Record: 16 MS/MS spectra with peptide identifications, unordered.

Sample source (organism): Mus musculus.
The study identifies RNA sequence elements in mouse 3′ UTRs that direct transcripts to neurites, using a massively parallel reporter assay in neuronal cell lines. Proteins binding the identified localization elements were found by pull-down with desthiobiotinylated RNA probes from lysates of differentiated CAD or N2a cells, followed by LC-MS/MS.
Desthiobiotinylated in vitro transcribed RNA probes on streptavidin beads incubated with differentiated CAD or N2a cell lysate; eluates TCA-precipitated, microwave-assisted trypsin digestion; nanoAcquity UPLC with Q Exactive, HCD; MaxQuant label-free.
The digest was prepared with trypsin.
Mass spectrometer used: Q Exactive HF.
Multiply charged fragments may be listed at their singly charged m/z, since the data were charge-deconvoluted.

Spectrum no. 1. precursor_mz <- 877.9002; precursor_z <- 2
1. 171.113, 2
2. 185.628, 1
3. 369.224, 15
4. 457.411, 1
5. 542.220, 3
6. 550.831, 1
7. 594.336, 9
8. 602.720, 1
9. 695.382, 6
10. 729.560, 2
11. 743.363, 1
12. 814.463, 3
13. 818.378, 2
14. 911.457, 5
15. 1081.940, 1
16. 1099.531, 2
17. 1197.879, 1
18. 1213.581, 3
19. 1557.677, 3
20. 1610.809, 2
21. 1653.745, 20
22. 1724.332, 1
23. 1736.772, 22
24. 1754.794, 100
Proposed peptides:
#1 TPGNGDGGSTSETPQPPR 0.90
Fragment ions: 171.113 a2 | 369.224 y3 | 542.220 b6 | 594.336 y5 | 695.382 y6 | 818.378 y17-H2O++ | 911.457 y8 | 1099.531 y10 | 1213.581 y12 | 1653.745 y17 | 1754.794 p

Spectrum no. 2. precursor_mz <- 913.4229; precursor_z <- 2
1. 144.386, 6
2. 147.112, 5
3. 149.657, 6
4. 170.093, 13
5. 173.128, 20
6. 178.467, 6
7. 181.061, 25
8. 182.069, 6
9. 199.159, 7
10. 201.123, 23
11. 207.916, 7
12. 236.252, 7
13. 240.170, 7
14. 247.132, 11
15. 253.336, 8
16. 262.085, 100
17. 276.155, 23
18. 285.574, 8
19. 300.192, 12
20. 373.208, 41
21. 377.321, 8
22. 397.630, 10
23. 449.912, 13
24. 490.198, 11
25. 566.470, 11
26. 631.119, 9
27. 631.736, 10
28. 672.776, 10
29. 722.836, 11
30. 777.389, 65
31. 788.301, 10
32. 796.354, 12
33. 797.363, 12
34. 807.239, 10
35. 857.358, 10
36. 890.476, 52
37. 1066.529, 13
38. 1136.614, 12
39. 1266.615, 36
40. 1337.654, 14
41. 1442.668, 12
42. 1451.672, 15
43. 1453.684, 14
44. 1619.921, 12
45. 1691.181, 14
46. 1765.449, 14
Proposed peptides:
#1 NM[Oxidation]IDAGDALIYMEPEK 0.90
Fragment ions: 147.112 y1 | 262.085 b2 | 276.155 y2 | 373.208 y3 | 490.198 b4 | 796.354 y6 | 1451.672 y13

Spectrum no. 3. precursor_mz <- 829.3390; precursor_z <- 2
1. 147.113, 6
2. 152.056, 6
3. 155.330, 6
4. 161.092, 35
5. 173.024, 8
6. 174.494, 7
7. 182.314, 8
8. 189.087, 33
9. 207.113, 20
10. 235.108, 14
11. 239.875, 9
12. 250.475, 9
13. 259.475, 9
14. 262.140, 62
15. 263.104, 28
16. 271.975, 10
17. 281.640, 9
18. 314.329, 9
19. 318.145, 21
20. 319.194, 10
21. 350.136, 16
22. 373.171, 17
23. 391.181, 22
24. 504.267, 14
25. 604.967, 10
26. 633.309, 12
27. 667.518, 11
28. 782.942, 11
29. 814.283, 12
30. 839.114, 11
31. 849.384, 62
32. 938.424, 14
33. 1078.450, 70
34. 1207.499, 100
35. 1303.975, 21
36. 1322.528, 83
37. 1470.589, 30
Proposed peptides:
#1 TSFDENDSEELEDK 0.99
Fragment ions: 147.113 y1 | 161.092 a2 | 189.087 b2 | 207.113 internal-SF-CO | 235.108 internal-SF | 262.140 y2 | 263.104 internal-FD | 318.145 b3-H2O | 350.136 internal-SFD | 373.171 y3-H2O | 391.181 y3 | 504.267 y4 | 633.309 y5 | 849.384 y7 | 1078.450 y9 | 1207.499 y10 | 1322.528 y11

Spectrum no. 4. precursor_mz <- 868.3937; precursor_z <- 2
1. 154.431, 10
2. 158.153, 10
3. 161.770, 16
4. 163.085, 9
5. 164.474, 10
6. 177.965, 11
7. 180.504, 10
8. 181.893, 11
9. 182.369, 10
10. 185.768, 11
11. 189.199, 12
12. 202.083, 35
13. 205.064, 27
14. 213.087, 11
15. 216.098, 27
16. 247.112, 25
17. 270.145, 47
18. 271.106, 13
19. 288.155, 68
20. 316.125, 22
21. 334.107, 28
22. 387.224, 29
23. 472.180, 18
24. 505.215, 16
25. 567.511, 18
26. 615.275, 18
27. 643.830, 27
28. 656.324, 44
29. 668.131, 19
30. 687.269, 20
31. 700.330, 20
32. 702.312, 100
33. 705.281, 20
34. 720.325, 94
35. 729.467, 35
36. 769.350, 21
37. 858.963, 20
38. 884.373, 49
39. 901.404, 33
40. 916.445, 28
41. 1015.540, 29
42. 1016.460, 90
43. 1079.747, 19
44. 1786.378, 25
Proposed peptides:
#1 SSIVM[Oxidation]GEPVSQSSNSNP 0.90
Fragment ions: 202.083 internal-SN | 205.064 internal-M[Oxidation]G | 213.087 y2-NH3 | 216.098 internal-SQ | 247.112 internal-VM[Oxidation] | 270.145 b3-H2O | 288.155 b3 | 316.125 internal-NSN | 334.107 internal-M[Oxidation]GE | 387.224 b4 | 656.324 b7-CH4SO | 702.312 b7-H2O | 720.325 b7 | 901.404 y9-H2O | 916.445 b9 | 1016.460 y10

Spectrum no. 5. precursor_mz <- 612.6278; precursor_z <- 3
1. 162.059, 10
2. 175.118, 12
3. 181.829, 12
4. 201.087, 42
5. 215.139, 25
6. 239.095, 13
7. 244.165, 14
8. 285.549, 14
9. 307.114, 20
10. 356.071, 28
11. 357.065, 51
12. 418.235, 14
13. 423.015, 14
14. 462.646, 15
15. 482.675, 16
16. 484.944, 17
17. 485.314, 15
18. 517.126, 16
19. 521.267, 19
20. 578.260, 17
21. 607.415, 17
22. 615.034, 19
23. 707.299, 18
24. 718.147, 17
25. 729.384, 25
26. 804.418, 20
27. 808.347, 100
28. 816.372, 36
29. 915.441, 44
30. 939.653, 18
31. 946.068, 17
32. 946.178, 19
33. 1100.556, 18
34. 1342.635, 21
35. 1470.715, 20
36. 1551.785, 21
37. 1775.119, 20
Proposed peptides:
#1 AEVGKDESVITEEMNGK 0.90
Fragment ions: 201.087 b2 | 578.260 y5 | 707.299 y6 | 808.347 y7 | 816.372 b8 | 915.441 b9

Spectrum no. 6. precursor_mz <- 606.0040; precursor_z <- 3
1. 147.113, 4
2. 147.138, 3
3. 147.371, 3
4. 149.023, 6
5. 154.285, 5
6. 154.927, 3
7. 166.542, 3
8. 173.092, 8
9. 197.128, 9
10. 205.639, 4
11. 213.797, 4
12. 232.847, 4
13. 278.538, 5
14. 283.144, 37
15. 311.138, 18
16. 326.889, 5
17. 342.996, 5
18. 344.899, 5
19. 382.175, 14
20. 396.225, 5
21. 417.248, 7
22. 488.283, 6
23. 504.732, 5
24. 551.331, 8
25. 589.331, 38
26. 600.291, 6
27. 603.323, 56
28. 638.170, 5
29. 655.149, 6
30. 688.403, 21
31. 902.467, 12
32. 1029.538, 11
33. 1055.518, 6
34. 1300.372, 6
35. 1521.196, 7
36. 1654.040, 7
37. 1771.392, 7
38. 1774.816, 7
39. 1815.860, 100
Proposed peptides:
#1 YPSLQVIGGNVVTAAQAK 0.90
Fragment ions: 147.113 y1 | 417.248 y4 | 488.283 y5 | 589.331 y6 | 688.403 y7 | 1029.538 b10

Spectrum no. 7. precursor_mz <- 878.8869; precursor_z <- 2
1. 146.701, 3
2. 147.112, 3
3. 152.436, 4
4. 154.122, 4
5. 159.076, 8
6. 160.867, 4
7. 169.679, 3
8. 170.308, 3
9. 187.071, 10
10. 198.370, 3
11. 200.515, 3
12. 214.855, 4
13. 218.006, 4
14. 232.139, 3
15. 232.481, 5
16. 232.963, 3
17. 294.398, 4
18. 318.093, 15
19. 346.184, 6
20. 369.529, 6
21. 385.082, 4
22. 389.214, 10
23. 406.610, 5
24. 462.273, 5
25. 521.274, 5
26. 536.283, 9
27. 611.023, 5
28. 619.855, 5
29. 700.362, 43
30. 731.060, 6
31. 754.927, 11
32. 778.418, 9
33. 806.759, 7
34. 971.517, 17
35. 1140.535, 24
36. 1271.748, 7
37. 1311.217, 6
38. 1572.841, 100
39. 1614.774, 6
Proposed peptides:
#1 DASDDLDDLNFFNQK 0.90
Fragment ions: 147.112 y1 | 159.076 a2 | 187.071 b2 | 389.214 y3 | 536.283 y4 | 1140.535 y9

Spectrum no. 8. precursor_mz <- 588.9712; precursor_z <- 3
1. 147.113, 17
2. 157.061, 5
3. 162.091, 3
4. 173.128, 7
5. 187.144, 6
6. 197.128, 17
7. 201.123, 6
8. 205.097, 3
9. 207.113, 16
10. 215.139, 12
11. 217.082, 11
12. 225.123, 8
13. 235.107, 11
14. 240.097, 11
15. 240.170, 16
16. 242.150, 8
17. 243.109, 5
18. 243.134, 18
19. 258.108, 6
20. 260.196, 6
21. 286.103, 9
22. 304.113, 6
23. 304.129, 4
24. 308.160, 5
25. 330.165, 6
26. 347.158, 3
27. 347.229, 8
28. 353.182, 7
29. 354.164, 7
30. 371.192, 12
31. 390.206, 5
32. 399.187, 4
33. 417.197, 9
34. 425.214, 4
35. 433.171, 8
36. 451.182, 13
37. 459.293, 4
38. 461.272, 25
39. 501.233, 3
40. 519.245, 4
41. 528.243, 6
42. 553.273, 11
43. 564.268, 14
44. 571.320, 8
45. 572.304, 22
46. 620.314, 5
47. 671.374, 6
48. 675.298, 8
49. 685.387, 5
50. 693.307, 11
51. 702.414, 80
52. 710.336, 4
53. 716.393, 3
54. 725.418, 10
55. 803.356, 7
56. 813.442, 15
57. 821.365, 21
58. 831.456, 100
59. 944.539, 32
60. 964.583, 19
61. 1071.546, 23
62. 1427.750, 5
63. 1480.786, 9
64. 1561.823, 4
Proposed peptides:
#1 FSSELEQIELQNSIK 0.99
Fragment ions: 147.113 y1 | 173.128 internal-SI-CO | 201.123 internal-SI | 207.113 a2 | 215.139 internal-EL-CO | 217.082 internal-SE | 225.123 internal-EL-H2O | 235.107 b2 | 240.097 internal-EQ-H2O | 242.150 internal-QI | 243.109 internal-QN | 243.134 internal-EL | 258.108 internal-EQ | 260.196 y2 | 286.103 internal-SSE-H2O | 304.113 internal-SSE | 304.129 b3-H2O | 330.165 internal-SEL | 347.229 y3 | 353.182 internal-LEQ-H2O | 371.192 internal-LEQ | 417.197 internal-SSEL | 433.171 b4-H2O | 451.182 b4 | 461.272 y4 | 564.268 b5 | 571.320 y5-H2O | 572.304 y5-NH3 | 675.298 b6-H2O | 685.387 y6-NH3 | 693.307 b6 | 702.414 y6 | 803.356 b7-H2O | 813.442 y7-H2O | 821.365 b7 | 831.456 y7 | 944.539 y8

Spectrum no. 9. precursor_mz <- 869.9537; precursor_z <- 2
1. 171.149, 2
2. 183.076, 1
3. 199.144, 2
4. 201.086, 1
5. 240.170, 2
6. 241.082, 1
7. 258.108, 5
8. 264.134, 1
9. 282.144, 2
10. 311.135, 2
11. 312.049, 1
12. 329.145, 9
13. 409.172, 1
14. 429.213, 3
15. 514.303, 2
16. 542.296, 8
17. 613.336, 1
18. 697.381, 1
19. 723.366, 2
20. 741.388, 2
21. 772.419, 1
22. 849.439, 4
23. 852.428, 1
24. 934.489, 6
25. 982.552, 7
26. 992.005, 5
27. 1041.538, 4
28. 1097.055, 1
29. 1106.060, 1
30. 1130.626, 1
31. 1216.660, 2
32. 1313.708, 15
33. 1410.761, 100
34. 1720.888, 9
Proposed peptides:
#1 QEAPPSFLPPEASQLK 0.90
Fragment ions: 183.076 internal-EA-H2O | 201.086 internal-EA | 241.082 b2-NH3 | 258.108 b2 | 264.134 internal-PPS-H2O | 282.144 internal-PPS | 311.135 b3-H2O | 329.145 b3 | 409.172 b4-NH3 | 429.213 internal-PPSF | 542.296 internal-PPSFL | 772.419 y7 | 852.428 b8-H2O | 982.552 y9 | 1216.660 y11 | 1313.708 y12 | 1410.761 y13

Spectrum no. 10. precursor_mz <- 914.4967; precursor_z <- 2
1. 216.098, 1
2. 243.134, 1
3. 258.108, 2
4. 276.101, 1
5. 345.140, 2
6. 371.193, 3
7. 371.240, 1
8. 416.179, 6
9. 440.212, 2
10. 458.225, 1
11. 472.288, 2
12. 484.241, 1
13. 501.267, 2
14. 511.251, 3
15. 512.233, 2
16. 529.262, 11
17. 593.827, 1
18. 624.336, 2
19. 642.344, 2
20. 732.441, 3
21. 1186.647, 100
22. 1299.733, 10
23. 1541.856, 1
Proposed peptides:
#1 ASQELIPIEDFITPVR 0.90
Fragment ions: 216.098 internal-SQ | 243.134 internal-EL | 258.108 internal-QE | 345.140 internal-SQE | 371.193 internal-QEL | 371.240 y3 | 416.179 b4 | 458.225 internal-SQEL | 472.288 y4 | 501.267 a5 | 511.251 b5-H2O | 512.233 b5-NH3 | 529.262 b5 | 593.827 y10++ | 624.336 b6-H2O | 642.344 b6 | 732.441 y6 | 1186.647 y10 | 1299.733 y11 | 1541.856 y13

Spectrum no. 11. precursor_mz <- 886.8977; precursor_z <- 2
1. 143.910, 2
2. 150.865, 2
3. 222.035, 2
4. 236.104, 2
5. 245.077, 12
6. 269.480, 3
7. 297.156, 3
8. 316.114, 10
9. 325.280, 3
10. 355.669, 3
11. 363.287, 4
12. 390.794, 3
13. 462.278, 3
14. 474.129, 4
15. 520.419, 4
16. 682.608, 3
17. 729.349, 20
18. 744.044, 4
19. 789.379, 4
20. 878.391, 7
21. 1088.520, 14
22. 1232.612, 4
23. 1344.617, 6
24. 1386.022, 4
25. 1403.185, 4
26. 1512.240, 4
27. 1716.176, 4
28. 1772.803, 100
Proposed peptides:
#1 DEALDEENKPGGQQDK 0.90
Fragment ions: 245.077 b2 | 316.114 b3 | 729.349 y7 | 878.391 p-NH3++ | 1344.617 y12 | 1772.803 p

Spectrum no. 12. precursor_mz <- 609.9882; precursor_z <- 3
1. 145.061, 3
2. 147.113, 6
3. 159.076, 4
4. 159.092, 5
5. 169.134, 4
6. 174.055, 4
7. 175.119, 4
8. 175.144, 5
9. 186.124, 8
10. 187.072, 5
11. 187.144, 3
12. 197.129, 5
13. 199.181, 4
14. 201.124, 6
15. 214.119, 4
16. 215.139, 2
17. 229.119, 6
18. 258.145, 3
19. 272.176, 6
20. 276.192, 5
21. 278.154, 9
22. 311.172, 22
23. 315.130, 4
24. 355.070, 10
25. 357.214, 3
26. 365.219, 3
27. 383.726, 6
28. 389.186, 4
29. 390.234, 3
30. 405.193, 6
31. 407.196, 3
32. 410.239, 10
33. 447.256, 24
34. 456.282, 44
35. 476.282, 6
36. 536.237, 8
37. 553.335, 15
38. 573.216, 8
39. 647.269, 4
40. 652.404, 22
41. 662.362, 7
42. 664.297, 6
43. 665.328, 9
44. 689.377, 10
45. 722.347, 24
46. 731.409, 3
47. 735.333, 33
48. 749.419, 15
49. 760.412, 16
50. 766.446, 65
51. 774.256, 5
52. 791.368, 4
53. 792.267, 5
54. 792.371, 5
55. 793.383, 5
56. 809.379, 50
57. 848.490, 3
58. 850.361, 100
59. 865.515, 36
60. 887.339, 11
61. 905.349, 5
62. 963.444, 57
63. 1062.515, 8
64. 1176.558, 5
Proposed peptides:
#1 KEVVPVNVLDAQEEMK 0.99
Fragment ions: 147.113 y1 | 159.076 internal-DA-CO | 169.134 internal-VP-CO | 186.124 internal-VN-CO | 187.072 internal-DA | 197.129 internal-VP | 201.124 internal-EV-CO | 214.119 internal-VN | 229.119 internal-EV | 258.145 b2 | 278.154 y2 | 311.172 internal-PVN | 315.130 internal-DAQ | 357.214 b3 | 383.726 b7++ | 389.186 y3-H2O | 407.196 y3 | 410.239 internal-VPVN | 456.282 b4 | 536.237 y4 | 553.335 b5 | 647.269 y5-NH3 | 652.404 b6 | 664.297 y5 | 735.333 y6 | 749.419 b7-NH3 | 766.446 b7 | 848.490 b8-NH3 | 850.361 y7 | 865.515 b8 | 963.444 y8 | 1062.515 y9 | 1176.558 y10

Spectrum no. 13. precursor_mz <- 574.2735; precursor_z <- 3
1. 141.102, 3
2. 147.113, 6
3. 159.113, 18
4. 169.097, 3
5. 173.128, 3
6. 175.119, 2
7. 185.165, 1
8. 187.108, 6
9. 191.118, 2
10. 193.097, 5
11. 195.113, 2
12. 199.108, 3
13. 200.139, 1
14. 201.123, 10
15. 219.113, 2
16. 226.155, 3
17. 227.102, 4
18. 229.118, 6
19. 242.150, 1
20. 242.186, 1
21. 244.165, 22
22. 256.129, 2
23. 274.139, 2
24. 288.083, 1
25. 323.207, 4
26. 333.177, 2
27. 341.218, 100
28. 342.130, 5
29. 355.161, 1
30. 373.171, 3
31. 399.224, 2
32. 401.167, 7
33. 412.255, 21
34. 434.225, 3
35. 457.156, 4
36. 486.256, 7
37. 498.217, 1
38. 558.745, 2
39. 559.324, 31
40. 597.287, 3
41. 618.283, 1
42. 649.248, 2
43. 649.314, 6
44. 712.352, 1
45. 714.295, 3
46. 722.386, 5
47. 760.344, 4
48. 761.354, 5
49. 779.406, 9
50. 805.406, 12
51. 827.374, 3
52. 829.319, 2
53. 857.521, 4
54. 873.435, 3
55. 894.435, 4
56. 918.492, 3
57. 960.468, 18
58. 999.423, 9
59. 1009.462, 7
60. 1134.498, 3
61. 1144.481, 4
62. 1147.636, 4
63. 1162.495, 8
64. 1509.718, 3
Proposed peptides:
#1 IKDEPEDDGYFAPPK 0.99
Fragment ions: 141.102 internal-AP-CO | 147.113 y1 | 169.097 internal-AP | 191.118 internal-FA-CO | 195.113 internal-PP | 199.108 internal-EP-CO | 219.113 internal-FA | 226.155 y2-H2O | 227.102 internal-EP | 242.186 b2 | 244.165 y2 | 288.083 internal-DDG | 323.207 y3-H2O | 341.218 y3 | 342.130 internal-DEP | 355.161 internal-KDE-H2O | 373.171 internal-KDE | 412.255 y4 | 457.156 internal-PEDD | 486.256 b4 | 559.324 y5 | 618.283 y11++ | 712.352 b6 | 722.386 y6 | 779.406 y7 | 827.374 b7 | 894.435 y8 | 999.423 b9 | 1009.462 y9 | 1134.498 a10 | 1144.481 b10-H2O | 1162.495 b10

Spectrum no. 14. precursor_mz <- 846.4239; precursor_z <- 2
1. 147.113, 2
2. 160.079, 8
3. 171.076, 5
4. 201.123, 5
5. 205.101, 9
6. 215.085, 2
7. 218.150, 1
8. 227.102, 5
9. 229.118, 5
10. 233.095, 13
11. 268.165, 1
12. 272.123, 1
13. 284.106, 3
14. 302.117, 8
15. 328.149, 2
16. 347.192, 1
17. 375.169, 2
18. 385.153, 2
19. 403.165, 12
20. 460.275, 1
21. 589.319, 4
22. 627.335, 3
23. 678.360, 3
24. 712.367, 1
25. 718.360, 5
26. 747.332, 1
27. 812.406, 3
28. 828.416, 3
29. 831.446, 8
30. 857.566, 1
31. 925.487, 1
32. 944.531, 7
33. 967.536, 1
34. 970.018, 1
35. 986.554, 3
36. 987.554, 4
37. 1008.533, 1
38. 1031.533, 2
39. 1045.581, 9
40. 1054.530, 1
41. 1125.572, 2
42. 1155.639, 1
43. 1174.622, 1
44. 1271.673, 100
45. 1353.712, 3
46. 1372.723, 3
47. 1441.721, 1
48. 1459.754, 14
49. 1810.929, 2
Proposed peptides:
#1 MTSTPETLLEEIEAK 0.99
Fragment ions: 147.113 y1 | 201.123 y2-NH3 | 205.101 a2 | 215.085 b2-H2O | 218.150 y2 | 227.102 internal-PE | 233.095 b2 | 302.117 b3-H2O | 328.149 internal-TPE | 347.192 y3 | 403.165 b4-H2O | 460.275 y4 | 589.319 y5 | 627.335 y11-H2O++ | 718.360 y6 | 831.446 y7 | 944.531 y8 | 1045.581 y9 | 1174.622 y10 | 1271.673 y11 | 1372.723 y12 | 1459.754 y13

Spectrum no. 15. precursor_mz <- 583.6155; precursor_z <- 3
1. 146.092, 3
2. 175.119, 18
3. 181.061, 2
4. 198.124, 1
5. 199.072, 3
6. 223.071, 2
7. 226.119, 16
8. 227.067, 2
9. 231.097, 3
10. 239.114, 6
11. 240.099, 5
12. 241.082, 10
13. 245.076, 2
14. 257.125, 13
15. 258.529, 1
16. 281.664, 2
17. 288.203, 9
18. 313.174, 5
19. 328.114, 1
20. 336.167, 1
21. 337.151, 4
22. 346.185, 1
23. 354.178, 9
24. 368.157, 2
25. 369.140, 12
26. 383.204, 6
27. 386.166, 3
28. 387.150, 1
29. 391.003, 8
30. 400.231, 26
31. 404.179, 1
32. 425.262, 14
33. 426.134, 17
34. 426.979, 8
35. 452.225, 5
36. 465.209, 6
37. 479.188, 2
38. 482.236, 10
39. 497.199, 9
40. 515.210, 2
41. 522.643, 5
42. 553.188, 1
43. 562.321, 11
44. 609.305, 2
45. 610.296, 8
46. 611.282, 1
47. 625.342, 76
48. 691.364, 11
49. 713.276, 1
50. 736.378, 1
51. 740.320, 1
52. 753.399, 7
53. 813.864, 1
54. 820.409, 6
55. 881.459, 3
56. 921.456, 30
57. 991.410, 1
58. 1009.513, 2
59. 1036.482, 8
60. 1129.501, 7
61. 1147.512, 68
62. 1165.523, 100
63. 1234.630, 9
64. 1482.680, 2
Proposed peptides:
#1 EEQQPQQQQPQPQR 0.99
Fragment ions: 175.119 y1 | 231.097 a2 | 241.082 b2-H2O | 313.174 y5++ | 354.178 internal-QQP | 368.157 internal-EQQ-H2O | 369.140 b3-H2O | 383.204 y3-NH3 | 386.166 internal-EQQ | 387.150 b3 | 400.231 y3 | 482.236 internal-QQPQ | 497.199 b4-H2O | 515.210 b4 | 609.305 y10-NH3++ | 610.296 internal-PQQQQ | 625.342 y5 | 736.378 y6-NH3 | 740.320 b6 | 753.399 y6 | 881.459 y7 | 1009.513 y8 | 1234.630 y10

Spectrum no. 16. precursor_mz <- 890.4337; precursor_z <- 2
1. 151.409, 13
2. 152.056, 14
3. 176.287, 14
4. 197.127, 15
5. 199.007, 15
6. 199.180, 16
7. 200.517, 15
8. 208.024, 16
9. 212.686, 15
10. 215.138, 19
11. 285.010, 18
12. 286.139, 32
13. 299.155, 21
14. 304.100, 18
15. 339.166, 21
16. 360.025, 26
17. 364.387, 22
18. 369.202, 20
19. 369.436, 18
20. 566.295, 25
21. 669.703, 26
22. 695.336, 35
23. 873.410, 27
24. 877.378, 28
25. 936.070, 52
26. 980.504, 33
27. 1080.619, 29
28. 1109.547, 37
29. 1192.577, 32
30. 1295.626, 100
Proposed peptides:
#1 ELNQWEALTEFGQSK 0.90
Fragment ions: 215.138 a2 | 339.166 b3-H2O | 566.295 y5 | 695.336 y6 | 980.504 y9 | 1109.547 y10 | 1295.626 y11